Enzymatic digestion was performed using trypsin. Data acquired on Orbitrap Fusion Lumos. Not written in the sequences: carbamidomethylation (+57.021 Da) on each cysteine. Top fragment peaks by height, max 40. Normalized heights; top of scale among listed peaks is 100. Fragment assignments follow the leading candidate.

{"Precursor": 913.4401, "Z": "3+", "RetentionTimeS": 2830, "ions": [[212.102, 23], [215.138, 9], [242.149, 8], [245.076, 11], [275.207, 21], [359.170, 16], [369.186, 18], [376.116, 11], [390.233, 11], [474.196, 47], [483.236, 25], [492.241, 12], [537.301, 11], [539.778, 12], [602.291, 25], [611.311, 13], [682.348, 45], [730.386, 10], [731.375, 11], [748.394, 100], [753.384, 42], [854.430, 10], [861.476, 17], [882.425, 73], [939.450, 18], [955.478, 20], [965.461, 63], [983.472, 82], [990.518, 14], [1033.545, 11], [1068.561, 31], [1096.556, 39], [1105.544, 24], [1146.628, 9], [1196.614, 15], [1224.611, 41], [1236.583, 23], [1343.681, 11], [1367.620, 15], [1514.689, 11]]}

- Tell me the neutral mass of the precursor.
  2737.298 Da, calculated as (m/z − 1.00728) × 3.

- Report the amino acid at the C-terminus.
  Lysine [K].

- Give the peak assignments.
  275.207 is y(2); 390.233 is y(3); 537.301 is y(4); 748.394 is y(6); 861.476 is y(7); 990.518 is y(8); 1105.544 is y(9); 1236.583 is y(10); 1367.620 is y(11); 1514.689 is y(12); 369.186 is b(3); 611.311 is b(5); 682.348 is b(6); 753.384 is b(7); 882.425 is b(8); 983.472 is b(9); 492.241 is b(9)²⁺; 1096.556 is b(10); 1224.611 is b(11); 730.386 is y(6)-H2O; 965.461 is b(9)-H2O; 483.236 is b(9)-H2O²⁺; 539.778 is b(10)-H2O²⁺; 854.430 is a(8); 955.478 is a(9); 1068.561 is a(10); 1196.614 is a(11); 212.102 is PN internal; 215.138 is TI internal; 242.149 is IQ internal; 245.076 is DE internal; 359.170 is PNF internal; 376.116 is MDE internal; 474.196 is PNFD internal; 602.291 is PNFDK internal

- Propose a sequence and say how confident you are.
  1) RPDELAAETIQFMMDELPNFDKK: confident

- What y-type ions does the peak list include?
  y2, y3, y4, y6, y7, y8, y9, y10, y11 and y12.

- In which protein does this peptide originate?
  acetyl-CoA C-acyltransferase (Fjoh_4755, A5FAL9), residues 26 to 48.